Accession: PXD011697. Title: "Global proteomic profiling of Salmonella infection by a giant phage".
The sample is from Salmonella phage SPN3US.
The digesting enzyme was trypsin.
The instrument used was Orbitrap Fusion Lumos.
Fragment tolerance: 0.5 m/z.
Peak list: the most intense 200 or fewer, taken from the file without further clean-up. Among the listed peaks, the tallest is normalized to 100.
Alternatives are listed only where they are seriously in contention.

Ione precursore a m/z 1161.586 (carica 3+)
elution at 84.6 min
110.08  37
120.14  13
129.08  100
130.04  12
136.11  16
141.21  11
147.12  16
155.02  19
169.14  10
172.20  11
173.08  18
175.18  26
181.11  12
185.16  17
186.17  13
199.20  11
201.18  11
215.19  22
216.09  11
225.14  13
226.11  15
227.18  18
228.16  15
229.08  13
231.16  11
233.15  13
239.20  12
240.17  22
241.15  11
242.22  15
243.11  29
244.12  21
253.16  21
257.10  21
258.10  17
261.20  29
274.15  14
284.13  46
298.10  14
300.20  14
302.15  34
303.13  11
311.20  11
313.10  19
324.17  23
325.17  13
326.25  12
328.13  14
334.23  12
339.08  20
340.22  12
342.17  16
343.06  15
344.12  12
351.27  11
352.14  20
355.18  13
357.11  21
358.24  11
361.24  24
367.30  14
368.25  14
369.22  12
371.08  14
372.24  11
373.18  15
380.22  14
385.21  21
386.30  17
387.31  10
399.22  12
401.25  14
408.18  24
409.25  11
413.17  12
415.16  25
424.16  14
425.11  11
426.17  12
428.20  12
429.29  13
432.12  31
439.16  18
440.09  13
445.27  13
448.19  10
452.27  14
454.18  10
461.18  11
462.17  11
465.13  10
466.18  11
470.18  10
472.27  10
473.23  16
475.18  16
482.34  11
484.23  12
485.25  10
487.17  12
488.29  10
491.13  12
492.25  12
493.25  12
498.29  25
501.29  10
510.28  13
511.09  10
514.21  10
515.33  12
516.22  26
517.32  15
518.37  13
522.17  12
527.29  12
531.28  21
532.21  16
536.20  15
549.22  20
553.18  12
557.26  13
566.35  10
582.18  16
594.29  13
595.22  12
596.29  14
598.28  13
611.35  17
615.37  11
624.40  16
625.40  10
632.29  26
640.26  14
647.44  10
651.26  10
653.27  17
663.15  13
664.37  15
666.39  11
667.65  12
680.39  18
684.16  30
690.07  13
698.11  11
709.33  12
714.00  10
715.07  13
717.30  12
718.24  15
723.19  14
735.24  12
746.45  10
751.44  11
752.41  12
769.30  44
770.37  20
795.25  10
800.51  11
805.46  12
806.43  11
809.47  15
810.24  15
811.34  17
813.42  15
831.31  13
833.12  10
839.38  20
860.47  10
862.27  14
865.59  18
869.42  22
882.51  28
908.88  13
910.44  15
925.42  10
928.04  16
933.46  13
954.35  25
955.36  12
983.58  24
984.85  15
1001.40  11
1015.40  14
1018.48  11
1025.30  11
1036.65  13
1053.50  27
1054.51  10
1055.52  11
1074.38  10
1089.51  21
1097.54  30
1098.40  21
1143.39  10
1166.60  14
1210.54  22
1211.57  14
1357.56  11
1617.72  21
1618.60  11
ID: ATELTWHDVLADEKQQPYFINTLHTVAGER (prob. 0.99)
Molecular formula: C156H236N42O49; Calculated monoisotopic mass: 3481.7266 Da; Intensity explained: 25%; Bonds covered: 19 of 29; Observed mass: 3481.736 Da; Order taken from the database: A1-T2, L4-T5, W6-H7, A11-Q15, P17-F19, G28-E29
Fragment assignments:
- 284.13: b3-H2O
- 769.30: y7
- 110.08: immonium H
- 302.15: b3
- 432.12: y4
- 684.16: b6-H2O
- 1097.54: y10
- 882.51: y8
- 1053.50: b9
- 175.18: y1
- 632.29: y6
- 516.22: b5
- 954.35: b8
- 415.16: b4 or y4-NH3
- 983.58: y9
- 361.24: y3
- 1210.54: y11
- 869.42: b15 2+
- 531.28: y5
- 1617.72: y14
- 1098.40: y10 isotope
- 839.38: b7
- 770.37: y7 isotope
- 173.08: b2
- 136.11: immonium Y
- 274.15: a3
- 1166.60: b10
- 1211.57: y11 isotope
- 120.14: immonium F
- 933.46: b16 2+
- 955.36: b8 isotope
- 1357.56: y12 or b23 2+
- 1618.60: y14 isotope
- 1054.51: b9 isotope